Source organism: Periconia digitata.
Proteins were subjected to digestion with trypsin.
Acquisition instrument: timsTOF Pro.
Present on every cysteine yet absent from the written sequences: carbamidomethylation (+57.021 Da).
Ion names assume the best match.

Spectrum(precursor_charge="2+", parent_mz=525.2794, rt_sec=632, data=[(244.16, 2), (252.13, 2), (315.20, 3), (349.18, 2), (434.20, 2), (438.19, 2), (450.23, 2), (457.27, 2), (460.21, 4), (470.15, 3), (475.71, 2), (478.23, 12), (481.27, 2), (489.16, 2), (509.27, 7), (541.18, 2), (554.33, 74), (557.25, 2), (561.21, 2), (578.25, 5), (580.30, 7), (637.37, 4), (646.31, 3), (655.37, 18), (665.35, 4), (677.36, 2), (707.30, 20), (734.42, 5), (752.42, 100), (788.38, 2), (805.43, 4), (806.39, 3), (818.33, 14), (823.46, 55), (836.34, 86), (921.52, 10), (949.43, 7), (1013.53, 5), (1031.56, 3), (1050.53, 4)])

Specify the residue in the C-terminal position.
K, lysine.

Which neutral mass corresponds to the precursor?
A neutral mass of 1048.544 Da follows from (m/z − 1.00728) × 2.

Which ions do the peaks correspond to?
315.20 -> y3 +APK, 457.27 -> y5 +AA, 554.33 -> y6 +P, 655.37 -> y7 +T, 752.42 -> y8 +P, 823.46 -> y9 +A, 637.37 -> y7-H2O, 734.42 -> y8-H2O, 478.23 -> b5-H2O, 646.31 -> b7-H2O, 788.38 -> b9-H2O, 509.27 -> int PTPAAA

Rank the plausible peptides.
EPAPTPAAAPK
How sure: confident
Lower-ranked matches: n/a

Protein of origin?
Uncharacterized protein (PDIGIT_LOCUS8828, A0A9W4UK71), residues 282 to 292.